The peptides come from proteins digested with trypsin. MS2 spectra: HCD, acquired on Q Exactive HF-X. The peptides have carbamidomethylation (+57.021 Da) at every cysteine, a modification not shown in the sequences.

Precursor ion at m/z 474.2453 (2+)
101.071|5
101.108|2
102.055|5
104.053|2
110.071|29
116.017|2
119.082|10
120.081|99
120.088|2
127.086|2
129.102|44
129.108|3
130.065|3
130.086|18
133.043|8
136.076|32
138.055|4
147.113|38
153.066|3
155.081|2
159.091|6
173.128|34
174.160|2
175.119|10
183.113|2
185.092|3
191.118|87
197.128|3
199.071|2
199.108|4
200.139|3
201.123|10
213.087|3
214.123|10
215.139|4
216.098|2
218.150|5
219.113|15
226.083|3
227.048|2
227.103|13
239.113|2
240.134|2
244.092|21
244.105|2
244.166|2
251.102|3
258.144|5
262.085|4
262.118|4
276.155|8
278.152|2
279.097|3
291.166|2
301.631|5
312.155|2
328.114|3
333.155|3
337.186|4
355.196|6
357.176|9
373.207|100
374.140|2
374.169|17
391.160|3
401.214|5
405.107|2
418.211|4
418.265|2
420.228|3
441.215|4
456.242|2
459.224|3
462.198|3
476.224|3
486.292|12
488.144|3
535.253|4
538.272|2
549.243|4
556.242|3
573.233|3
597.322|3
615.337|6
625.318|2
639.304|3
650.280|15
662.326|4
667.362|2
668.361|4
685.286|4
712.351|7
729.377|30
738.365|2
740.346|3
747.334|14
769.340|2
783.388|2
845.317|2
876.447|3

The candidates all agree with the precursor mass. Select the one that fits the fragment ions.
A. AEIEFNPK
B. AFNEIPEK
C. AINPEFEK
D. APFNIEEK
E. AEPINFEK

The peptide is AFNEIPEK (B).

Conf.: 99%
Fragment matches:
| m/z | ion |
|---|---|
| 101.108 | immonium K |
| 102.055 | immonium E |
| 120.081 | immonium F |
| 129.102 | y(1)-H2O |
| 130.086 | y(1)-NH3 |
| 147.113 | y(1) |
| 191.118 | a(2) |
| 199.108 | internal PE-CO |
| 216.098 | internal NE-CO |
| 219.113 | b(2) |
| 226.083 | internal NE-H2O |
| 227.103 | internal PE |
| 244.092 | internal NE |
| 258.144 | y(2)-H2O |
| 262.118 | internal FN |
| 276.155 | y(2) |
| 333.155 | b(3) |
| 355.196 | y(3)-H2O |
| 357.176 | internal NEI |
| 373.207 | y(3) |
| 391.160 | internal FNE |
| 462.198 | b(4) |
| 486.292 | y(4) |
| 597.322 | y(5)-H2O |
| 615.337 | y(5) |
| 712.351 | y(6)-NH3 |
| 729.377 | y(6) |
| 876.447 | y(7) |